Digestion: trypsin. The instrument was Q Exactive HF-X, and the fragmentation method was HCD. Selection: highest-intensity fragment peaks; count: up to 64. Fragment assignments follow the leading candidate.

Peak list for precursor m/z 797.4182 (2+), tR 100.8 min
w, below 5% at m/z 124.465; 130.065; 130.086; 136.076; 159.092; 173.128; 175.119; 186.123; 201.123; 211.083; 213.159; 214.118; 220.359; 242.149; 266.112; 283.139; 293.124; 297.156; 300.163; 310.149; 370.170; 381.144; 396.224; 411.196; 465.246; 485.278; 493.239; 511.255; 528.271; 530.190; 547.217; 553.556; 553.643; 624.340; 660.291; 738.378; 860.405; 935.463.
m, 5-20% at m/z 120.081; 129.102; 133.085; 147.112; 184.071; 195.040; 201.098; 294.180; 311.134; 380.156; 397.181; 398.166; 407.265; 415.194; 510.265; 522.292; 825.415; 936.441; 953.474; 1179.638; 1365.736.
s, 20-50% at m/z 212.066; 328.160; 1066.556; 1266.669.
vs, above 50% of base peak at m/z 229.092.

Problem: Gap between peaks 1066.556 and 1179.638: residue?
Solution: A residue mass of 113.084, that of leucine or isoleucine (L/I), matches the observed gap of 113.082.

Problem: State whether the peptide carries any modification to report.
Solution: No, there is none to report.

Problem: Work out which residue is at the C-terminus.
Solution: K, that is, lysine.

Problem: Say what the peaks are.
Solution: 120.081: F immonium, 129.102: y1-H2O, 130.086: y1-NH3, 147.112: y1, 173.128: SL-CO internal, 186.123: NV-CO internal, 201.098: a2, 201.123: SL internal, 211.083: b2-H2O, 212.066: b2-NH3, 214.118: NV internal, 229.092: b2, 242.149: LQ internal, 294.180: y2, 300.163: a3, 310.149: b3-H2O, 311.134: b3-NH3, 328.160: b3, 397.181: b4-H2O, 398.166: b4-NH3, 407.265: y3, 415.194: b4, 510.265: b5-H2O, 522.292: y4, 528.271: b5, 738.378: y6, 825.415: y7, 935.463: y8-H2O, 936.441: y8-NH3, 953.474: y8, 1066.556: y9, 1179.638: y10, 1266.669: y11, 1365.736: y12

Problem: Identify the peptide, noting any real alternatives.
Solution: NNVSLLQSCIDLFK
Certainty: 99%

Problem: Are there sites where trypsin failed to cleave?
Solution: No missed cleavages.